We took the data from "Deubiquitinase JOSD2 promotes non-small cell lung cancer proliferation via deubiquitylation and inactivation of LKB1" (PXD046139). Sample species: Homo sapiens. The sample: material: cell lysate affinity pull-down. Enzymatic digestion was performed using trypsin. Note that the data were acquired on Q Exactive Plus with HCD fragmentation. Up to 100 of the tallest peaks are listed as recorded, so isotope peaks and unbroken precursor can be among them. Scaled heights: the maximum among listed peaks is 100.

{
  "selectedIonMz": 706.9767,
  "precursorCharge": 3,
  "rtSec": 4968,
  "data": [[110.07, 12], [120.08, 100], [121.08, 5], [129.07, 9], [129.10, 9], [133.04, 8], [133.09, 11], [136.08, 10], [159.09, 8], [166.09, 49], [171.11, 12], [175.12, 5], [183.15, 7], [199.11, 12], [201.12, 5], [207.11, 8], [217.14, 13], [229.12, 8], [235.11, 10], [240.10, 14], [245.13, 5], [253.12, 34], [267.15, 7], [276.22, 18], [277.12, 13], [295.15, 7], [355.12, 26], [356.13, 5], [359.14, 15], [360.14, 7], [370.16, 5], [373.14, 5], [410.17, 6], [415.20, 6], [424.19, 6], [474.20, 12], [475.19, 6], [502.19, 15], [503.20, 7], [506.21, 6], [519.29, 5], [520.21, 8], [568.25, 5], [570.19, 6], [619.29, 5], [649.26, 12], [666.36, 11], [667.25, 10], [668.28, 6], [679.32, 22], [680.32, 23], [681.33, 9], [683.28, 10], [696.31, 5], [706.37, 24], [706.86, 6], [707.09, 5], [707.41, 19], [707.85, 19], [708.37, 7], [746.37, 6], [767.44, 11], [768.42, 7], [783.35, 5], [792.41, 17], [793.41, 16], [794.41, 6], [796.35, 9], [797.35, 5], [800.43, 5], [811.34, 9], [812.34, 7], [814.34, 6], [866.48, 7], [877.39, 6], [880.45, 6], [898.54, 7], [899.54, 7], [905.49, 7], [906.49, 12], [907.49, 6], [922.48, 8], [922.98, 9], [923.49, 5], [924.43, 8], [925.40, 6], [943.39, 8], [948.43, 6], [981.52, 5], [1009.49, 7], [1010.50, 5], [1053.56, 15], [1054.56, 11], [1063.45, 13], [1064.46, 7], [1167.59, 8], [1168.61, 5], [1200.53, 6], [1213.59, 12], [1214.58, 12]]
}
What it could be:
1. EQDFFFELDAMDHLQSF | confident, 99%
PTMs: none | Molecular formula: C97H131N21O31S | Calculated monoisotopic mass: 2117.9041 Da | Error: +2.0 ppm | Protein's organism: Homo sapiens | Neutral mass: 2117.908 Da | Cleavage: one end was not made by the enzyme | Order not shown by the fragments: E1-D3, M11-Q15
What each peak is: 166.09 is y1, 253.12 is y2, 877.39 is y7, 948.43 is y8, 1063.45 is y9, 373.14 is b3, 520.21 is b4, 814.34 is b6, 943.39 is b7, 235.11 is y2-H2O, 240.10 is b2-H2O, 355.12 is b3-H2O, 502.19 is b4-H2O, 649.26 is b5-H2O, 925.40 is b15-NH3 2+, 410.17 is int. DFF, 424.19 is int. FFE, 110.07 is H immonium, 120.08 is F immonium, 121.08 is F immonium M+1, 356.13 is b3-H2O M+1, 503.20 is b4-H2O M+1, 1064.46 is y9 M+1